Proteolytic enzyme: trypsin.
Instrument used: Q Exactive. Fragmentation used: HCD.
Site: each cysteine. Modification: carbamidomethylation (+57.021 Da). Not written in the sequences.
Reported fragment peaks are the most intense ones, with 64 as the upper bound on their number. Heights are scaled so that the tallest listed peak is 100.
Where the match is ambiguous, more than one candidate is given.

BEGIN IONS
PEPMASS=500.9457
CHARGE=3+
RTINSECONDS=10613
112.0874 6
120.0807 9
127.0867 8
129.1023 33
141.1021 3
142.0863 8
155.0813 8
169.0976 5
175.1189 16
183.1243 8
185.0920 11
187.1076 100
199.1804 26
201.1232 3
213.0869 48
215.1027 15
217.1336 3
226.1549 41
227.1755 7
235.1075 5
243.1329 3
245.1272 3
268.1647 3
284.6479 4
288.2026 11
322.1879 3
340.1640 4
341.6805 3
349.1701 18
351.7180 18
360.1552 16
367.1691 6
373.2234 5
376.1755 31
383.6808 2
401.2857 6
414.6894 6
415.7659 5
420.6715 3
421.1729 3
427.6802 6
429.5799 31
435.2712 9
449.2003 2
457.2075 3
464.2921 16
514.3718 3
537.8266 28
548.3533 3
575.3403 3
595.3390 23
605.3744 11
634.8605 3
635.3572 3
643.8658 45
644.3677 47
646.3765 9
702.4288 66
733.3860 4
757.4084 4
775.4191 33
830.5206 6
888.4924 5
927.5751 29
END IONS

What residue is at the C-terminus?
Arginine, i.e. R.

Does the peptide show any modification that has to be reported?
No, nothing to report.

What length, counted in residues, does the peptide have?
The peptide has 13 residues.

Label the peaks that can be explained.
a2: 187.1076
y6: 702.4288
internal-PD: 213.0869
y11++ M+1: 644.3677
y11++: 643.8658
internal-PK: 226.1549
y11+++: 429.5799
y8: 927.5751
y9++: 537.8266
internal-IL-CO: 199.1804
y10++: 595.3390
y6++: 351.7180
y1: 175.1189
y8++: 464.2921
internal-PDF: 360.1552
b2: 215.1027
y5: 605.3744
internal-PD-CO: 185.0920
y3: 435.2712
immonium F: 120.0807
internal-PG-CO: 127.0867
internal-PG: 155.0813
internal-IL: 227.1755
y7: 830.5206
immonium R-NH3: 112.0874
y7++: 415.7659
internal-FPK: 373.2234
y4: 548.3533
internal-FP: 245.1272
y2: 322.1879
y11-NH3++: 635.3572
internal-PGI: 268.1647
internal-FP-CO: 217.1336
y11-H2O++: 634.8605
internal-PDFP: 457.2075

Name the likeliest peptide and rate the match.
DVPDFPKPGILFR
Probability: 0.99